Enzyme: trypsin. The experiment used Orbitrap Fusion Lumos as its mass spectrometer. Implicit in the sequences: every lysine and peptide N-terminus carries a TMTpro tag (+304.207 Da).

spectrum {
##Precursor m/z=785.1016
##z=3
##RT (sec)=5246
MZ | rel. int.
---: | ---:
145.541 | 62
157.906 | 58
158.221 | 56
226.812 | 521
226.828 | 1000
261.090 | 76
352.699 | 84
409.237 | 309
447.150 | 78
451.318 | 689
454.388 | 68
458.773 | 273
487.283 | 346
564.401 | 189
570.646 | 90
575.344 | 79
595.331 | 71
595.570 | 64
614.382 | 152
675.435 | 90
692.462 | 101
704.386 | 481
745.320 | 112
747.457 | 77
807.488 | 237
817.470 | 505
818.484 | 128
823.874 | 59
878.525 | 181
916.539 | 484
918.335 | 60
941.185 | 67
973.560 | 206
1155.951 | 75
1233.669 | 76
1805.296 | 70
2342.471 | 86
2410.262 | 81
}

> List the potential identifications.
{"AAGAELVGMEDLAEQIK": "99%"}

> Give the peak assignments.
451.318 (y(1)) | 564.401 (y(2)) | 692.462 (y(3)) | 575.344 (b(4)) | 704.386 (b(5)) | 817.470 (b(6)) | 916.539 (b(7)) | 973.560 (b(8)) | 675.435 (y(3)-NH3)

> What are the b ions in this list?
b4, b5, b6, b7 and b8.

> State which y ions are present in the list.
y1, y2 and y3.

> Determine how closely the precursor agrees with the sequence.
Expected m/z 785.1025; deviation -1.1 ppm.